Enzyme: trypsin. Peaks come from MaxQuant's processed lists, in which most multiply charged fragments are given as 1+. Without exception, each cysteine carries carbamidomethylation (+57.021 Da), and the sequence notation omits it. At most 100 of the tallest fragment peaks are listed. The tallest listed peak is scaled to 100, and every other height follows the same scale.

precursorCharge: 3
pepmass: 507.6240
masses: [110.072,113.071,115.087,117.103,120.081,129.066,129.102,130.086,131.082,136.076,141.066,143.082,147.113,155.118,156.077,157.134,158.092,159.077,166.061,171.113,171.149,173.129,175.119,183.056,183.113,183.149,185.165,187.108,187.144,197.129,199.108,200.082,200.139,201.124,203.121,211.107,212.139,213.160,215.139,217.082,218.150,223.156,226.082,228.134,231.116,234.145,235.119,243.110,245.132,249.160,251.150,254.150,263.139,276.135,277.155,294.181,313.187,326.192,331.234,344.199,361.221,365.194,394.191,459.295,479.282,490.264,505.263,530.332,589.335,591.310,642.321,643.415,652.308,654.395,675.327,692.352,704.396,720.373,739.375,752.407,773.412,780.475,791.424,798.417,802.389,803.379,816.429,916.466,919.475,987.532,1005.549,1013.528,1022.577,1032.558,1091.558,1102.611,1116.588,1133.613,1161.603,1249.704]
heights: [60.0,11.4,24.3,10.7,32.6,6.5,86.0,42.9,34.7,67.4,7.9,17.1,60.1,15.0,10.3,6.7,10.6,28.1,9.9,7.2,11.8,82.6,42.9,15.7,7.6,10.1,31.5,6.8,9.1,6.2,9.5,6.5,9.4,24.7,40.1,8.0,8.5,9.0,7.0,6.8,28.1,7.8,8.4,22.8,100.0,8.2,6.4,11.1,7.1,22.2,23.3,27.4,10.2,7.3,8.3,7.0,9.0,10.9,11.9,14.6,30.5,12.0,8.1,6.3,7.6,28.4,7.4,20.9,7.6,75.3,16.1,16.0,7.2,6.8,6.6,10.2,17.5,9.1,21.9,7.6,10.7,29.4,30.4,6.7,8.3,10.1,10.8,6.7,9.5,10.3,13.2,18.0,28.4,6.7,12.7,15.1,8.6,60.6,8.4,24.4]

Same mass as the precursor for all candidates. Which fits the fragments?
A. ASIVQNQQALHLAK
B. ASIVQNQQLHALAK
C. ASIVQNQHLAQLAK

Answer C: ASIVQNQHLAQLAK.

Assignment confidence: very high, 99%
Ion assignments:
y1	147.113
y2	218.150
y3	331.234
y4	459.295
y5	530.332
y6	643.415
y7	780.475
y9	1022.577
y11	1249.704
b2	159.077
y1-H2O	129.102
y1-NH3	130.086
y2-H2O	200.139
y2-NH3	201.124
y9-NH3	1005.549
y10-NH3	1133.613
b2-H2O	141.066
b3-H2O	254.150
a2	131.082
internal LAQ	313.187
H immonium	110.072